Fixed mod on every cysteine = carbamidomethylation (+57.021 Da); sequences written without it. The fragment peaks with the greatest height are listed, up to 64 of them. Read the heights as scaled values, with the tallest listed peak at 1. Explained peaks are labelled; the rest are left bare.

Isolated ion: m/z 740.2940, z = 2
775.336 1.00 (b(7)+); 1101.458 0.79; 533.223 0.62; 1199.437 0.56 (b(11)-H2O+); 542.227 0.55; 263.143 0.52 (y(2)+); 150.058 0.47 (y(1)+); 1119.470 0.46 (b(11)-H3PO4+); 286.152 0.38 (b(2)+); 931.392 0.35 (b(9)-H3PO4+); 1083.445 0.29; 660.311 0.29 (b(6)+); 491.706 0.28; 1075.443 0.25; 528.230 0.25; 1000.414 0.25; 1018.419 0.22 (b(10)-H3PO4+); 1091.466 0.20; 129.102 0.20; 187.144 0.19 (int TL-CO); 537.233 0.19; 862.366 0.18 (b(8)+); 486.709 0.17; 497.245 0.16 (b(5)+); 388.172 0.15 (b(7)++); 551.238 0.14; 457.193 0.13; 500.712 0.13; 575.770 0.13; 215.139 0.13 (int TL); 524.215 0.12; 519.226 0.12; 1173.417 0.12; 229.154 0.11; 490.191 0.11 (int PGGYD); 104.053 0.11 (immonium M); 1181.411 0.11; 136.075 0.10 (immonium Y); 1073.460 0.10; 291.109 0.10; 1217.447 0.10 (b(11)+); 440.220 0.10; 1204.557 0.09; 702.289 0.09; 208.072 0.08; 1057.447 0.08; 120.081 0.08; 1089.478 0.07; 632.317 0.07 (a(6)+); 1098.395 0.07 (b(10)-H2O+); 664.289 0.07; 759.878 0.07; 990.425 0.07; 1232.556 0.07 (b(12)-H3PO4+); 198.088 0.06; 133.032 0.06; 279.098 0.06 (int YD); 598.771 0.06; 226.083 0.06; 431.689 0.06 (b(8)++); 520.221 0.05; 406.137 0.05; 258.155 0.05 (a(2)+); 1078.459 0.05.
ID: REPGGYDSS[+79.9663]STLM
Estimated confidence: highly likely
Also possible: none
Chemical formula: C57H91N16O26PS; Precursor error: -1.0 ppm; Matched intensity: 47%; Cleavages seen: 7 of 12; Species: Homo sapiens; Peptide ends: one end was not made by the enzyme

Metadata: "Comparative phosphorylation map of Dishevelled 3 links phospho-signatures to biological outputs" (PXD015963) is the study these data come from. The sample is from Homo sapiens. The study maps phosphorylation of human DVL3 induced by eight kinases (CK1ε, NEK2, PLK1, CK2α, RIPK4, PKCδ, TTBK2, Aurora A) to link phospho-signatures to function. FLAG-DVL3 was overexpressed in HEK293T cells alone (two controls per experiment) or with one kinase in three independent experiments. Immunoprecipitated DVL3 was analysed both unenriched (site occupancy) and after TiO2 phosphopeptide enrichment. Sample details: strain: HEK293T; material: cells, anti-FLAG immunoprecipitate (DVL3 gel band); genotype: FLAG-DVL3 overexpression; treatment: NEK2 co-expression; extract: TiO2 phosphopeptide enrichment. Proteolysis: trypsin. Acquisition: HCD on LTQ Orbitrap Elite.